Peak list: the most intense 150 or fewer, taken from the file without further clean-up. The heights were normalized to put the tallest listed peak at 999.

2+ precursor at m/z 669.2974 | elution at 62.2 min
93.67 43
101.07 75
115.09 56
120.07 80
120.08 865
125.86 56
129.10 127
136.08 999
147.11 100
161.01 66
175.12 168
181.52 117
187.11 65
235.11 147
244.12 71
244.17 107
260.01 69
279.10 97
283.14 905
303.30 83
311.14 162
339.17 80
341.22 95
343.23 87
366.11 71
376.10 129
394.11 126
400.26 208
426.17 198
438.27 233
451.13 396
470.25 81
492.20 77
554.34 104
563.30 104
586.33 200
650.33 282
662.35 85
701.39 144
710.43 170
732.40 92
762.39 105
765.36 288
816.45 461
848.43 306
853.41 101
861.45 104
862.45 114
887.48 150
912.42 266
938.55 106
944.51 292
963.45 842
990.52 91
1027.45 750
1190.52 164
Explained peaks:
136.08  immonium Y
283.14  a2
120.08  immonium F
963.45  y8-64
1027.45  y8
848.43  y7-64
765.36  y6
650.33  y5
912.42  y7
586.33  y5-64
426.17  b3
175.12  y1
1190.52  y9
311.14  b2
563.30  y4
279.10  int(YD)
101.07  immonium Q
First choice: FYDFDSQM[+15.9949]IR - 99%
Elemental formula: C60H84N14O19S | Calculated monoisotopic mass: 1336.5758 Da | Precursor mass error: +3.3 ppm | Backbone bonds with an ion: 7 of 9 | Taxon: Toxoplasma gondii | Residues the ladder does not order: Q7-I9

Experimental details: Species sampled: Toxoplasma gondii ME49. Sample conditions: strain: ME49; extract: in-gel tryptic digest. Digested with trypsin. Acquired on Orbitrap Eclipse.